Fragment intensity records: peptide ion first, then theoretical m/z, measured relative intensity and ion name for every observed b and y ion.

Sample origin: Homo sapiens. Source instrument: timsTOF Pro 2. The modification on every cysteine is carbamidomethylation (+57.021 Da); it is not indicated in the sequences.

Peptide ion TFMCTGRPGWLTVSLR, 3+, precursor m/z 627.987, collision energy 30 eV
#1 [288.2030, 255] = y2
#2 [375.2350, 354] = y3
#3 [474.3035, 255] = y4
#4 [476.2124, 336] = b8^2+
#5 [575.3511, 482] = y5
#6 [592.8486, 354] = y10^2+
#7 [621.3593, 464] = y11^2+
#8 [671.8831, 1000] = y12^2+
#9 [688.4352, 636] = y6
#10 [751.8984, 418] = y13^2+
#11 [817.4187, 491] = y14^2+
#12 [890.9529, 809] = y15^2+
#13 [1028.5887, 100] = y9

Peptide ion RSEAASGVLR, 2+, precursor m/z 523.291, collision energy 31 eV
#1 [373.1830, 217] = b3
#2 [515.2573, 287] = b5
#3 [531.3250, 278] = y5
#4 [602.2892, 174] = b6
#5 [602.3621, 391] = y6
#6 [659.3107, 487] = b7
#7 [673.3992, 896] = y7
#8 [758.3792, 487] = b8
#9 [802.4418, 1000] = y8
#10 [889.4738, 87] = y9

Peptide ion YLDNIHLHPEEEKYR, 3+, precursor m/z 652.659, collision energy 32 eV
#1 [475.7325, 743] = y7^2+
#2 [544.2620, 892] = y8^2+
#3 [595.3198, 1000] = y4
#4 [669.3335, 771] = y10^2+
#5 [724.3624, 324] = y5
#6 [782.8970, 162] = y12^2+
#7 [840.4105, 432] = y13^2+
#8 [869.4516, 297] = b7
#9 [896.9525, 311] = y14^2+
#10 [950.4578, 176] = y7
#11 [1087.5167, 351] = y8